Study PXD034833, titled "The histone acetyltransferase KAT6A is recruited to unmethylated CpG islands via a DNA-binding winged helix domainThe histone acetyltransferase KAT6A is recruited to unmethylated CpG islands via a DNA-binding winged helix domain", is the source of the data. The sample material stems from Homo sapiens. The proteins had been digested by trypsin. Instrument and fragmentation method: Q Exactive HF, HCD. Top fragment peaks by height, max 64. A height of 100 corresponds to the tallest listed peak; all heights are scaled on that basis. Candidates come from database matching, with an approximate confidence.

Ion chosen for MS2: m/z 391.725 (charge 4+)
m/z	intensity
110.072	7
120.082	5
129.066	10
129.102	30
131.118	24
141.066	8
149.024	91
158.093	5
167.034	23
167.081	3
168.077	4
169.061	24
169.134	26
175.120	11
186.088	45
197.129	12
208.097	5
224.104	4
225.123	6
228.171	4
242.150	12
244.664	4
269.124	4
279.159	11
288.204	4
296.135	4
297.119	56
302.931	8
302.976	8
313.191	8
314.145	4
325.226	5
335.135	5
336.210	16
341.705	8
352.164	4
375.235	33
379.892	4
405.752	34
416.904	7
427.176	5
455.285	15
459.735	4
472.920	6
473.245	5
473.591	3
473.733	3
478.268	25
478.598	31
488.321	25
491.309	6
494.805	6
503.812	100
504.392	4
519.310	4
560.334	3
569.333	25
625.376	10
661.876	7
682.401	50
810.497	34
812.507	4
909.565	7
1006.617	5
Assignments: 110.072 is immonium H; 158.093 is y1-NH3; 169.134 is int PV-CO; 175.120 is y1; 186.088 is int QG; 197.129 is int PV; 225.123 is b2-NH3; 228.171 is int VK; 242.150 is b2; 244.664 is y4++; 288.204 is y2; 313.191 is y5++; 314.145 is int QGQ; 325.226 is int PVK; 336.210 is y9+++; 341.705 is y6++; 375.235 is y3; 379.892 is y10+++; 405.752 is y7++; 455.285 is y8++; 488.321 is y4; 494.805 is y9-H2O++; 503.812 is y9++; 560.334 is y10-H2O++; 569.333 is y10++; 625.376 is y5; 661.876 is y12++; 682.401 is y6; 810.497 is y7; 909.565 is y8; 1006.617 is y9
Putative peptide: LQGQMPVKGHISIR
Match confidence: confident
Modified residues: none
Molecular formula: C68H118N22O18S
Calculated monoisotopic mass: 1562.8715 Da
Explained intensity: 55%
Bond coverage: 11 of 13
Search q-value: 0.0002
Protein match: Histone acetyltransferase KAT6A (KAT6A, Q92794)
Position in protein: 1845-1858
Taxon: Homo sapiens
Precursor neutral mass: 1562.871 Da
Order not fixed by the main ion series: L1-Q2, G3-Q4